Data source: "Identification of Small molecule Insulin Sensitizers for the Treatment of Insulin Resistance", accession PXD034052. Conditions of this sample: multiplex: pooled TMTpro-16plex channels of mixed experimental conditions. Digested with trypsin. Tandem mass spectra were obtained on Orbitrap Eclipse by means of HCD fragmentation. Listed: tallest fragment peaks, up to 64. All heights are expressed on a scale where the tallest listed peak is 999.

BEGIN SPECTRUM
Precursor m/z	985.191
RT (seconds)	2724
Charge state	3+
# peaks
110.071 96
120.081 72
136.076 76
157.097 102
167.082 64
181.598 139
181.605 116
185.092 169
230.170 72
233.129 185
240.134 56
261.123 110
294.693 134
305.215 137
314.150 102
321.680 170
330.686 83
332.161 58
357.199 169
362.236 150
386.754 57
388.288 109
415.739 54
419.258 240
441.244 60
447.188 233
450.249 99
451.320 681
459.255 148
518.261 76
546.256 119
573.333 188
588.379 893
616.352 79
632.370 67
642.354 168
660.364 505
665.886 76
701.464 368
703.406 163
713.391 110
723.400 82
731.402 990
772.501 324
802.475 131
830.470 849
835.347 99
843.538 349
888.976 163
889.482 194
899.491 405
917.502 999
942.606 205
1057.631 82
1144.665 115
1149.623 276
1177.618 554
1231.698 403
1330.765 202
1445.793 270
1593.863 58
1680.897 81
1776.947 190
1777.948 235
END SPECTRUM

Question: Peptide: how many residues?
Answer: It contains 24 residues.

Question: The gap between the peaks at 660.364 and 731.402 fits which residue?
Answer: The spacing comes out at 71.038. That corresponds to alanine (A), residue mass 71.037.

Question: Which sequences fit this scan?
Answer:
1. [TMTpro]-GGPGSAVSPYPSFN[Deamidated]VSSDVAALHK[TMTpro] - 0.99

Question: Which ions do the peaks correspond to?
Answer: Imm-H at 110.071; Imm-F at 120.081; Imm-Y at 136.076; internal-SP-CO at 157.097; internal-SP-H2O at 167.082; internal-SP at 185.092; internal-PY-CO at 233.129; internal-PY at 261.123; y2^2+ at 294.693; whole tag at 305.215; internal-PSF-H2O at 314.150; internal-PSF at 332.161; b1 at 362.236; y4^2+ at 386.754; b2 at 419.258; internal-PSFN[Deamidated] at 447.188; y1 at 451.320; internal-PSFN[Deamidated]V at 546.256; b4 at 573.333; y2 at 588.379; y9^2+ at 616.352; a5 at 632.370; b5-H2O at 642.354; b5 at 660.364; y10^2+ at 665.886; y3 at 701.464; a6 at 703.406; b6-H2O at 713.391; y11^2+ at 723.400; b6 at 731.402; y4 at 772.501; a7 at 802.475; b7 at 830.470; y5 at 843.538; y14^2+ at 888.976; y14^2+ M+1 at 889.482; b8-H2O at 899.491; b8 at 917.502; y6 at 942.606; y7 at 1057.631; y8 at 1144.665; a10 at 1149.623; b10 at 1177.618; y9 at 1231.698; y10 at 1330.765; y11 at 1445.793; y14 at 1776.947; y14 M+1 at 1777.948

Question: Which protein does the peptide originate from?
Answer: Annexin A1 (Anxa1, P10107), residues 30 to 53.

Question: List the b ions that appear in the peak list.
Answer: b1, b2, b4, b5, b6, b7, b8 and b10.

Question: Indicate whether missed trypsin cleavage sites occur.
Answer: No.